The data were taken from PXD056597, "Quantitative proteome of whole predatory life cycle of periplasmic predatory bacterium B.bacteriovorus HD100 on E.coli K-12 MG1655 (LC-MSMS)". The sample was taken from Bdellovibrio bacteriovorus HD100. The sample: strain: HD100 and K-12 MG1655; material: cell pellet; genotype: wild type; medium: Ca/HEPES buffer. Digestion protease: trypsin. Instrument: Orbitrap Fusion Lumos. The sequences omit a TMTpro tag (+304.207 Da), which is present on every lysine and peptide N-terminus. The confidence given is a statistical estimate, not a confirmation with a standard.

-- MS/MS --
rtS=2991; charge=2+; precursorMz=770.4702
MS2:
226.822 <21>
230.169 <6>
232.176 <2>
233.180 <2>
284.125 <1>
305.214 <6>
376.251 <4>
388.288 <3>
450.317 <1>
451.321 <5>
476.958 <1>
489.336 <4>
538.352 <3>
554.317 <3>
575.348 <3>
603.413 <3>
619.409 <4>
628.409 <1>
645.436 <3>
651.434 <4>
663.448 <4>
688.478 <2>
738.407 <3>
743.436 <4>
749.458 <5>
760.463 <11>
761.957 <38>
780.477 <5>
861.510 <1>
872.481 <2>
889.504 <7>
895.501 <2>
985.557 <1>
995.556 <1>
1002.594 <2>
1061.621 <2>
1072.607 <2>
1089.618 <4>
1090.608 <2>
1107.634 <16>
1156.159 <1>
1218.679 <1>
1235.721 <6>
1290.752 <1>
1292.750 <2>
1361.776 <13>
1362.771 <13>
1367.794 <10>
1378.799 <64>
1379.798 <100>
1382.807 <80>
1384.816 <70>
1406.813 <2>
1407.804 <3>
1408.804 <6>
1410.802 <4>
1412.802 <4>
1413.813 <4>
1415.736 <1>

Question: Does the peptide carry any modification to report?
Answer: No reportable modification.

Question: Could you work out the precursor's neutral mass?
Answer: The neutral mass is 1538.926 Da, from (m/z − 1.00728) × 2.

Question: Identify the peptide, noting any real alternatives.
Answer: AIRDELSK (prob. 99%)

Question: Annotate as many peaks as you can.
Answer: 305.214: intact tag, 376.251: b1, 451.321: y1, 489.336: b2, 538.352: y2, 628.409: b3-NH3, 645.436: b3, 651.434: y3, 743.436: b4-NH3, 760.463: b4, 761.957: parent-NH3^2+, 780.477: y4, 861.510: a5, 872.481: b5-NH3, 889.504: b5, 895.501: y5, 985.557: b6-NH3, 1002.594: b6, 1061.621: a7, 1089.618: b7

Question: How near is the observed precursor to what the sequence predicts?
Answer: Error in ppm: -1.2 (calculated m/z 770.4711).

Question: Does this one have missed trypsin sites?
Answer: The number of missed sites is 1: after R3.

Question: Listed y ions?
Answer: y1, y2, y3, y4 and y5.

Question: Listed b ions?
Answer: b1, b2, b3, b4, b5, b6 and b7.